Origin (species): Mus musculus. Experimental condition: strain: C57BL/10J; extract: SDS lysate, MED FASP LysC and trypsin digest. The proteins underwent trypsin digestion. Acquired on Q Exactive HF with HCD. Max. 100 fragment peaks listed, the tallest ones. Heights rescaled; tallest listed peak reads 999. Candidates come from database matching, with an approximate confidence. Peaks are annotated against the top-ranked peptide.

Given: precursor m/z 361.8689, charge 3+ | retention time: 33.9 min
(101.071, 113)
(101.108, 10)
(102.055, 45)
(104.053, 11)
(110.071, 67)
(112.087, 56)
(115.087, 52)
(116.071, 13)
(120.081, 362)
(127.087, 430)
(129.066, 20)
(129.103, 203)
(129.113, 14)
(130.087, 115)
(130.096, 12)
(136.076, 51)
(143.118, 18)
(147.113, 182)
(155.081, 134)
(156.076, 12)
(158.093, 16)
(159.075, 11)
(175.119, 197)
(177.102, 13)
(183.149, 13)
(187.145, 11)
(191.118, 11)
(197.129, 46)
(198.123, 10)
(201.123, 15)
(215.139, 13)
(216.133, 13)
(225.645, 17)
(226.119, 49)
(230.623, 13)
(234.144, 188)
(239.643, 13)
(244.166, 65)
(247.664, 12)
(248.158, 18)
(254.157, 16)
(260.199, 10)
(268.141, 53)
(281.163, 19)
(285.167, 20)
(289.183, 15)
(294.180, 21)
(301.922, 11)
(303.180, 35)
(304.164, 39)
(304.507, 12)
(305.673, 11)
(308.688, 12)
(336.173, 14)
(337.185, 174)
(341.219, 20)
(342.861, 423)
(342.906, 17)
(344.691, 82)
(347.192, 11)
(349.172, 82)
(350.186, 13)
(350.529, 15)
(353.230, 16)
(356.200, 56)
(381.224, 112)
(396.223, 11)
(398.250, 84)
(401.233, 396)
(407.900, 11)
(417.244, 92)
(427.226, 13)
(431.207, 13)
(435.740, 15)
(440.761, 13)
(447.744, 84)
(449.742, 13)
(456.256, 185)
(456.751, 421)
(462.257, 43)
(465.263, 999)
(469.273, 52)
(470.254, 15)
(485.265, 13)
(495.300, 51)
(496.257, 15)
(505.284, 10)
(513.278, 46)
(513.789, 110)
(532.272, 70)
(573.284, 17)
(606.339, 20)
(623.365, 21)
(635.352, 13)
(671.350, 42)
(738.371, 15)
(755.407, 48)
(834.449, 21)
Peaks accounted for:
y1	175.12
y2	304.16
y3	417.24
y4	532.27
y5 2+	344.69
y6 2+	401.23
y7 2+	465.26
y8 2+	513.79
y8 3+	342.86
b2	155.08
b4	396.22
y1-NH3	158.09
y5-NH3	671.35
y7-H2O 2+	456.26
y7-NH3 2+	456.75
a2	127.09
int PQ-CO	198.12
int PQ	226.12
int QIR	398.25
int PQIR	495.30
int QIRD	513.28
imm Q	101.07
imm E	102.06
imm R-NH3	112.09
imm R	129.11
Proposed peptides:
1. GPQIRDLER, 0.99
Modifications: none | Precursor error: +1.5 ppm | Bond coverage: 8 of 8 | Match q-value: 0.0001 | Measured neutral mass: 1082.585 Da